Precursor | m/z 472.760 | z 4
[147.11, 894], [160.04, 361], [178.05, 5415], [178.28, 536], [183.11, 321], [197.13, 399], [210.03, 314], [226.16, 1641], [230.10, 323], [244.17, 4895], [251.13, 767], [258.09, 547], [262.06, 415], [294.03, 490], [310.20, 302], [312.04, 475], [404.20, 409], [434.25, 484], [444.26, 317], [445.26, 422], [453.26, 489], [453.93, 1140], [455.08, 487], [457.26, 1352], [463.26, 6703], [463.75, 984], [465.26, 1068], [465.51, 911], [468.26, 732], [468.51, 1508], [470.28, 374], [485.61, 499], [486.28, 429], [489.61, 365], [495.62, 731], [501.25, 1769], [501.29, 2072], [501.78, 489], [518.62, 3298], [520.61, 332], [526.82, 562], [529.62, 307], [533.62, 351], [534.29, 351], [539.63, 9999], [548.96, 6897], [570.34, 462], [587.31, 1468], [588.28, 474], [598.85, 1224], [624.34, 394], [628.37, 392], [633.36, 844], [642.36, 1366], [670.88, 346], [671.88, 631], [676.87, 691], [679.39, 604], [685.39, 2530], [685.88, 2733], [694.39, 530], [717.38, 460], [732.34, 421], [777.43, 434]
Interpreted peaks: {"147.11": "y1 +K", "244.17": "y2 +P", "404.20": "y3 +C[Carbamidomethyl]", "501.25": "y4 +P", "251.13": "y4^2+", "588.28": "y5 +S", "732.34": "y7 +GS", "444.26": "b4", "434.25": "b12^3+", "694.39": "b13^2+ +S", "463.26": "b13^3+", "495.62": "b14^3+ +P", "548.96": "b15^3+ +C[Carbamidomethyl]", "226.16": "y2-H2O", "470.28": "b8-NH3^2+", "526.82": "b9-NH3^2+", "570.34": "b10-NH3^2+", "598.85": "b11-NH3^2+", "642.36": "b12-NH3^2+", "685.39": "b13-H2O^2+", "685.88": "b13-NH3^2+", "468.26": "parent-H2O^4+", "468.51": "parent-NH3^4+", "230.10": "internal-PC[Carbamidomethyl]-CO", "258.09": "internal-PC[Carbamidomethyl]"}
Putative IDs: {"SRLSLRRSLSGSSPC[Carbamidomethyl]PK": 0.90}
Modified residues: carbamidomethylation on C15
Monoisotopic mass: 1887.0109 Da
Share of listed intensity explained: 49%
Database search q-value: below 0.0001
Source protein: Serine/arginine repetitive matrix protein 2 (SRRM2, Q9UQ35)
Location: 771-787
Precursor neutral mass: 1887.011 Da
Stretches of unproven order: S1-S4, L5-S10, G11-S12

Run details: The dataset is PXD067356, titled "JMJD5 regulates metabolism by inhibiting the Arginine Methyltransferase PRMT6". The study covers Homo sapiens and Mus musculus. Peptides were produced with trypsin as the protease. The spectra come from Orbitrap Fusion Lumos, and fragmentation was by HCD.